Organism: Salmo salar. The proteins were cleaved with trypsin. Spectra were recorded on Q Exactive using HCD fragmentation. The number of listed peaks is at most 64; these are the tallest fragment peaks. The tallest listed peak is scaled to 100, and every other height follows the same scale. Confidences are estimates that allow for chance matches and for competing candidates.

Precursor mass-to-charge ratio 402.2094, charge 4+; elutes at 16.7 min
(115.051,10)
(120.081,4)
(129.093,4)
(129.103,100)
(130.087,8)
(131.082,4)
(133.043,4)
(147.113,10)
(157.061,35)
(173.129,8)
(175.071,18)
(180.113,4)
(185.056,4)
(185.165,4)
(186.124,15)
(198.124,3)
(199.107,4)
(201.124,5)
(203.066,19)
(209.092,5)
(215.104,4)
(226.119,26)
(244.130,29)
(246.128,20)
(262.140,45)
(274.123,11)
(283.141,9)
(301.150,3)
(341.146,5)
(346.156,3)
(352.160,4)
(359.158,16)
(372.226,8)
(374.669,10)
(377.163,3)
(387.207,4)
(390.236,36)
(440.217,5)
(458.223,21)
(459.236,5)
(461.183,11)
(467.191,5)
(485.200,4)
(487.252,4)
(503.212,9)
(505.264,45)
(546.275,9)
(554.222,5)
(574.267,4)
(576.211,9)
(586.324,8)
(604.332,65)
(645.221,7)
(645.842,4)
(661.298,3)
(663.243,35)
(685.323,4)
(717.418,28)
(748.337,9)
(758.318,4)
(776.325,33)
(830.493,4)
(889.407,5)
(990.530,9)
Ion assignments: 147.11 is y1, 262.14 is y2, 390.24 is y3, 505.26 is y4, 604.33 is y5, 717.42 is y6, 830.49 is y7, 990.53 is y8, 645.84 is y11 2+, 201.12 is b2, 776.33 is b7, 889.41 is b8, 129.10 is y1-H2O, 130.09 is y1-NH3, 244.13 is y2-H2O, 372.23 is y3-H2O, 487.25 is y4-H2O, 586.32 is y5-H2O, 758.32 is b7-H2O, 173.13 is a2, 175.07 is internal-SD-CO, 185.06 is internal-SD-H2O, 186.12 is internal-GK, 203.07 is internal-SD, 215.10 is internal-VD, 246.13 is internal-C[+57.0215]I-CO, 274.12 is internal-C[+57.0215]I, 301.15 is internal-DGK, 346.16 is internal-GKC[+57.0215], 359.16 is internal-DKD, 387.21 is internal-C[+57.0215]II, 458.22 is internal-VDKD, 461.18 is internal-DGKC[+57.0215], 133.04 is C(cam) immonium
Top candidate: ISDDGKC[+57.0215]IIVDKDK
Probability: 0.99
PTMs: carbamidomethylation on C7
Precursor error: +0.3 ppm
Cleavages seen: 10 of 13
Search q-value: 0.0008
Source protein: Cofilin-2 (COF2, B9ELX6)
Location: 38-51
Organism: Salmo salar
Precursor neutral mass: 1604.808 Da
Order not shown by the fragments: I1-S2, D4-K6